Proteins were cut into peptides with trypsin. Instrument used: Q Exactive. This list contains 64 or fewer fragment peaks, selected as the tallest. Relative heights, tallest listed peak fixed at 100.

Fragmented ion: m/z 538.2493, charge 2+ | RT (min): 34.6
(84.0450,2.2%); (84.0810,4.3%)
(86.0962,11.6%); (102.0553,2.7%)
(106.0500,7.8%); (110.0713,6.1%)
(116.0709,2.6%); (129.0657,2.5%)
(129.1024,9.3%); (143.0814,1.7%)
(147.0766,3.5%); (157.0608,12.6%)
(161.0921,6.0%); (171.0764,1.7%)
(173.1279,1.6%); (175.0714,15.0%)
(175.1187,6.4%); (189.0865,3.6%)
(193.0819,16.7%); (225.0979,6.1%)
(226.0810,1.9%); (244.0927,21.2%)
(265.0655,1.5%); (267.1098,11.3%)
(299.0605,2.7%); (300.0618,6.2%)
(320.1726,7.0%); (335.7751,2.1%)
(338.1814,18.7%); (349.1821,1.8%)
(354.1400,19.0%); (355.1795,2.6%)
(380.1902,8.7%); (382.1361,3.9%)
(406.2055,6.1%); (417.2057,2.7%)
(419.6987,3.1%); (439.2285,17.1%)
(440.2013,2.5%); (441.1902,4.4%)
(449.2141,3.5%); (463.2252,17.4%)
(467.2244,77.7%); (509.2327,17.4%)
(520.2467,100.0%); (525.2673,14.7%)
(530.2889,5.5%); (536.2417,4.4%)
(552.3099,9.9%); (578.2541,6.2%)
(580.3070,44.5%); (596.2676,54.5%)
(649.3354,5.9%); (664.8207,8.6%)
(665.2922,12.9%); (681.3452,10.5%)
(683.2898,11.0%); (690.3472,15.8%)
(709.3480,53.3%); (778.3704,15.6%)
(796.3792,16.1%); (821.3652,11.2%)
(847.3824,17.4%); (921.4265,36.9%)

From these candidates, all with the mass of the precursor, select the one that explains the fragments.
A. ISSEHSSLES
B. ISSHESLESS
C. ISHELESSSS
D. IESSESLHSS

C

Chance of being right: 99%
Annotated peaks: 84.0450 -> Imm-E-18 | 86.0962 -> Imm-L/I | 102.0553 -> Imm-E | 106.0500 -> y1 | 110.0713 -> Imm-H | 173.1279 -> a2 | 175.0714 -> y2-18 | 193.0819 -> y2 | 320.1726 -> b3-18 | 338.1814 -> b3 | 354.1400 -> internal SHE | 355.1795 -> b6^2 | 380.1902 -> internal HEL | 439.2285 -> a4 | 449.2141 -> b4-18 | 467.2244 -> b4 | 509.2327 -> internal HELE | 552.3099 -> a5 | 580.3070 -> b5 | 709.3480 -> b6 | 778.3704 -> b7-18 | 796.3792 -> b7